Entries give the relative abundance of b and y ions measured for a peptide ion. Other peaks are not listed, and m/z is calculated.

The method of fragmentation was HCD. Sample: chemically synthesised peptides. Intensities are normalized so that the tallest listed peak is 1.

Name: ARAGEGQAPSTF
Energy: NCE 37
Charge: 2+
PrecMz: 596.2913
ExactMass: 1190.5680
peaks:
166.09;0.40 y1
228.15;0.05 b2
267.13;0.40 y2
299.18;0.02 b3
335.67;0.08 b7^2+
354.17;0.03 y3
356.20;0.01 b4
371.19;0.05 b8^2+
419.71;0.01 b9^2+
451.22;0.20 y4
485.25;0.14 b5
522.26;0.03 y5
542.27;0.12 b6
670.33;0.62 b7
741.36;1.00 b8
838.42;0.03 b9
925.45;0.14 b10
1026.50;0.03 b11

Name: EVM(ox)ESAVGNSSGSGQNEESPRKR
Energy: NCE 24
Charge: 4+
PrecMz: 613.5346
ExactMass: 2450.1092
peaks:
175.12;0.02 y1
229.12;0.05 b2
376.15;0.03 b3
429.88;0.03 y11^3+
448.89;0.04 y12^3+
477.90;0.10 y13^3+
506.91;0.12 y14^3+
508.27;0.05 y8^2+
544.93;0.08 y15^3+
563.93;0.07 y16^3+
572.30;0.04 y9^2+
596.96;0.07 y17^3+
600.81;0.25 y10^2+
644.32;0.23 y11^2+
649.65;0.02 y19^3+
663.27;0.12 b6
672.83;1.00 y12^2+
692.66;0.04 y20^3+
716.35;0.75 y13^2+
741.67;0.05 y21^3+
759.87;0.34 y14^2+
762.33;0.12 b7
816.89;0.10 y15^2+
819.36;0.09 b8
845.40;0.18 y16^2+
930.45;0.02 y18^2+
933.40;0.03 b9
1020.43;0.02 b10

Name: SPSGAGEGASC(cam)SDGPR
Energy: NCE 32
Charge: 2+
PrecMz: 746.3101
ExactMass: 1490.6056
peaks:
175.12;0.03 y1
185.09;0.34 b2
272.12;0.14 b3
272.17;0.03 y2
329.15;0.14 b4
329.19;0.84 y3
400.18;0.25 b5
444.22;0.04 y4
457.20;0.07 b6
518.21;0.01 y10^2+
531.25;0.09 y5
546.72;0.03 y11^2+
582.24;0.01 y12^2+
586.25;0.16 b7
610.75;0.03 y13^2+
643.27;0.03 b8
654.27;0.06 y14^2+
691.28;0.14 y6
702.79;0.40 y15^2+
714.31;0.06 b9
778.31;0.41 y7
849.35;0.21 y8
906.37;0.91 y9
961.37;0.01 b11
1035.42;0.27 y10
1092.44;1.00 y11
1163.47;0.29 y12
1220.50;0.40 y13
1307.53;0.45 y14

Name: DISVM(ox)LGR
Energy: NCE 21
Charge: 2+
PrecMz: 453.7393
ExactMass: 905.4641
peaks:
175.12;0.02 y1
229.12;0.38 b2
232.14;0.05 y2
246.63;0.01 y4^2+
296.17;0.02 y5^2+
316.15;0.15 b3
339.68;0.34 y6^2+
345.22;0.09 y3
396.23;0.07 y7^2+
415.22;0.04 b4
492.26;0.56 y4
562.25;0.02 b5
591.33;0.19 y5
678.36;1.00 y6

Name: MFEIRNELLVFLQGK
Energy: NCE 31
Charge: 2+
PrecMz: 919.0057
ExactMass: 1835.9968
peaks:
147.11;0.14 y1
204.13;0.64 y2
332.19;0.45 y3
408.16;0.09 b3
445.28;0.36 y4
517.26;0.14 b8^2+
573.80;0.41 b9^2+
592.35;0.55 y5
623.34;0.23 b10^2+
691.41;0.18 y6
696.87;0.14 b11^2+
715.43;0.27 y12^2+
791.39;0.05 b6
804.50;0.09 y7
853.49;0.09 y14^2+
920.43;0.14 b7
1033.51;0.23 b8
1146.60;1.00 b9
1245.67;0.95 b10
1392.73;0.59 b11
1505.82;0.50 b12
1633.88;0.32 b13
1690.90;0.09 b14

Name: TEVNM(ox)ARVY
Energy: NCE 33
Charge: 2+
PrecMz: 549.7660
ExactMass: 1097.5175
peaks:
182.08;0.25 y1
231.10;1.00 b2
281.15;0.06 y2
330.17;0.04 b3
385.19;0.05 y6^2+
434.72;0.02 y7^2+
437.25;0.11 y3
444.21;0.03 b4
508.29;0.25 y4
655.32;0.17 y5
769.37;0.64 y6
818.38;0.04 b7
868.43;0.63 y7
917.45;0.02 b8
997.48;0.03 y8

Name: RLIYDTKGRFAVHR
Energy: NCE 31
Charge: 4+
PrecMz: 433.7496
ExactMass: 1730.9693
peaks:
175.12;0.36 y1
270.19;0.13 b2
312.18;0.19 y2
324.19;0.05 y8^3+
331.19;0.02 b5^2+
357.88;0.80 y9^3+
383.28;0.42 b3
393.23;0.01 y6^2+
396.22;0.17 y10^3+
411.25;0.04 y3
421.74;1.00 y7^2+
450.57;0.02 y11^3+
482.28;0.02 y4
485.79;0.48 y8^2+
488.27;0.01 y12^3+
519.96;0.02 b13^3+
525.96;0.02 y13^3+
536.31;0.32 y9^2+
546.34;0.10 b4
593.83;0.31 y10^2+
629.35;0.02 y5
661.37;0.63 b5
675.36;0.08 y11^2+
710.91;0.03 b12^2+
731.90;0.01 y12^2+
762.41;0.02 b6

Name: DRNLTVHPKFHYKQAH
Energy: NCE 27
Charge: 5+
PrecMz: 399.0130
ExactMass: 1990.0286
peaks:
156.08;0.75 y1
193.59;0.02 b3^2+
227.11;0.09 y2
272.14;0.25 b2
300.66;0.04 b5^2+
323.67;0.07 y5^2+
355.17;0.03 y3
385.87;0.24 y9^3+
386.18;0.81 b3
392.20;0.19 y6^2+
431.56;0.55 y10^3+
464.58;0.25 y11^3+
465.73;0.09 y7^2+
483.27;0.13 y4
498.27;0.35 y12^3+
499.26;0.17 b4
529.78;0.12 y8^2+
578.31;1.00 y9^2+
646.33;0.11 y5
646.84;0.15 y10^2+
699.38;0.05 b6
783.39;0.06 y6
930.46;0.05 y7

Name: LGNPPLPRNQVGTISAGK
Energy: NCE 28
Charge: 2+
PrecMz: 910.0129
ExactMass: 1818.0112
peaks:
147.11;0.06 y1
204.13;0.18 y2
275.17;0.17 y3
285.16;0.10 b3
362.20;0.39 y4
382.21;0.02 b4
475.29;0.08 y5
576.34;0.02 y6
592.35;0.08 b6
622.35;0.02 b12^2+
633.36;0.13 y7
672.87;0.09 b13^2+
729.41;0.05 b14^2+
732.43;0.02 y8
767.94;1.00 y15^2+
772.93;0.03 b15^2+
808.45;0.03 b16^2+
824.96;0.09 y16^2+
836.96;0.06 b17^2+
853.47;0.05 y17^2+
1087.60;0.03 b10
1186.67;0.09 b11
1227.68;0.19 y12
1344.74;0.03 b13
1437.82;0.06 y14
1457.82;0.14 b14
1534.87;0.02 y15
1544.85;0.03 b15
1615.89;0.03 b16